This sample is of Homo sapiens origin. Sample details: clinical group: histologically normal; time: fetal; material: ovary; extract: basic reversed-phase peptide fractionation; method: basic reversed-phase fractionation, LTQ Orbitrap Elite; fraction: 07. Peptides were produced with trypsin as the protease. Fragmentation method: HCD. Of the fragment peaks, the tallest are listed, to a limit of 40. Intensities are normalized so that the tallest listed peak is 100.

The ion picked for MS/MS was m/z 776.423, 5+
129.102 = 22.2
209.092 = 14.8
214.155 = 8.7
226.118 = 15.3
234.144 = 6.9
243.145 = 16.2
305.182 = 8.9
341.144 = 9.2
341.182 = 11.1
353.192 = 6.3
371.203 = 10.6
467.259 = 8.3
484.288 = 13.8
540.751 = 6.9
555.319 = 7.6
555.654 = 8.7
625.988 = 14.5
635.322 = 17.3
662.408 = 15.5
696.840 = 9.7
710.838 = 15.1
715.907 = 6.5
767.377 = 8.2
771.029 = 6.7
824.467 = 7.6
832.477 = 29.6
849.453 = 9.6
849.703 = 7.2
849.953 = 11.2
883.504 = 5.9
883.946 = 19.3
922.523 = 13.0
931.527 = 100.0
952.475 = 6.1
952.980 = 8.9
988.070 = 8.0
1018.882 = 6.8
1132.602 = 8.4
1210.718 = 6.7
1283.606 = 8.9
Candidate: NKQLPTAAPDKTEVTGDHIPTPQDLPQRKPSLVASK
Confidence in the match: 0.90
PTMs: none; Formula: C169H281N49O55; Calculated mass: 3877.0698 Da; Organism: Homo sapiens; Precursor neutral mass: 3877.079 Da; Order not fixed by the main ion series: N1-K2, P5-A8, P9-D17, P20-T21, P22-D24, P26-V33, S35-K36
Annotation: y1-18 129.102, b2-17 226.118, y2 234.144, b2 243.145, y3 305.182, internal-PQD 341.144, internal-PDK 341.182, b3-18 353.192, b3 371.203, b4-17 467.259, b4 484.288, y15^3 555.319, y15^3 M+1 555.654, b18^3 635.322, y12^2 662.408, b8 824.467, y15^2 832.477, b17^2 883.946, y17-18^2 922.523, y17^2 931.527, b18^2 952.475, b18^2 M+1 952.980, y18^2 988.070, y28^3 1018.882, y11 1210.718